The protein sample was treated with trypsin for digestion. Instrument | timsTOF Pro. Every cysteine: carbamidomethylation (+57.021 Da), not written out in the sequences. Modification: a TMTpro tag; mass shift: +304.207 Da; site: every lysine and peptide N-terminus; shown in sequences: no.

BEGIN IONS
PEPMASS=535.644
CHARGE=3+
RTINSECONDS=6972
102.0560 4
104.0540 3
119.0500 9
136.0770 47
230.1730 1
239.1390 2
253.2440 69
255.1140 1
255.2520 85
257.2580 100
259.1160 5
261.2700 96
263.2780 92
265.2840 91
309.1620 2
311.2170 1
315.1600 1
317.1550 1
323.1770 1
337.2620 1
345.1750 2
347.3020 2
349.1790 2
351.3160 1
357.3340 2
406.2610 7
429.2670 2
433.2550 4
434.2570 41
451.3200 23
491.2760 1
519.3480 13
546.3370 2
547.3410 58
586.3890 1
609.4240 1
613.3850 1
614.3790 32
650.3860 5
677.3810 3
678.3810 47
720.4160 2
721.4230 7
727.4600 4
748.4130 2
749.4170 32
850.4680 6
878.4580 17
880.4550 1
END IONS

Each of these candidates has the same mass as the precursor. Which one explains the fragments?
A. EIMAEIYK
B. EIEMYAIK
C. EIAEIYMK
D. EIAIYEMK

Selected: A, EIMAEIYK.

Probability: 99%
Peaks accounted for:
mz,ion
102.06,immonium E
104.05,immonium M
136.08,immonium Y
406.26,a(1)
434.26,b(1)
451.32,y(1)
519.35,a(2)
547.34,b(2)
614.38,y(2)
650.39,a(3)
678.38,b(3)
721.42,a(4)
727.46,y(3)
749.42,b(4)
850.47,a(5)
878.46,b(5)